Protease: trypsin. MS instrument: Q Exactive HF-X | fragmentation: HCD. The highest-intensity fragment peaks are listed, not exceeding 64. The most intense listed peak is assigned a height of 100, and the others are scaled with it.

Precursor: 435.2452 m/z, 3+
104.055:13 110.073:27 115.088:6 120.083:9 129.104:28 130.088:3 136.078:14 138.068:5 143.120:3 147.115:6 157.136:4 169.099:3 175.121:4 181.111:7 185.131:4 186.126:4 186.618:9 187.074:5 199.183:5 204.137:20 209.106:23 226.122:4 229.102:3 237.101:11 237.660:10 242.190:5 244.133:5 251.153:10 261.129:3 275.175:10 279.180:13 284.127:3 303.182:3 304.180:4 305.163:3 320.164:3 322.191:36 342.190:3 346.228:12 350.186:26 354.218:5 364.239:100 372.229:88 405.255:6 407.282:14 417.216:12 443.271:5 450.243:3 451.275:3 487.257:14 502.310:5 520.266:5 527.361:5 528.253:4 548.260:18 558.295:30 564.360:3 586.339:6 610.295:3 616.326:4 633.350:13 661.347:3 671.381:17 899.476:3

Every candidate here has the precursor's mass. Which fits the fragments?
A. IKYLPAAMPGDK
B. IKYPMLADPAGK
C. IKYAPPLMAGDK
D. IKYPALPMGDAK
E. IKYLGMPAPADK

Option B: IKYPMLADPAGK. Series b and y, matched ions: 5 for A, 15 for B, 5 for C, 6 for D and 5 for E.

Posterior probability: 0.99
Matched peaks: 104.055 is immonium M; 129.104 is y_1-H2O; 130.088 is y_1-NH3; 136.078 is immonium Y; 147.115 is y_1; 186.126 is y_2-H2O; 186.618 is y_4++; 204.137 is y_2; 226.122 is internal PAG; 242.190 is b_2; 244.133 is y_5++; 275.175 is y_3; 284.127 is internal ADP; 342.190 is internal PML; 354.218 is y_4-H2O; 372.229 is y_4; 405.255 is b_3; 450.243 is y_9++; 487.257 is y_5; 502.310 is b_4; 520.266 is internal KYPM; 528.253 is internal PMLAD; 558.295 is y_6; 616.326 is b_5-NH3; 633.350 is b_5; 671.381 is y_7; 899.476 is y_9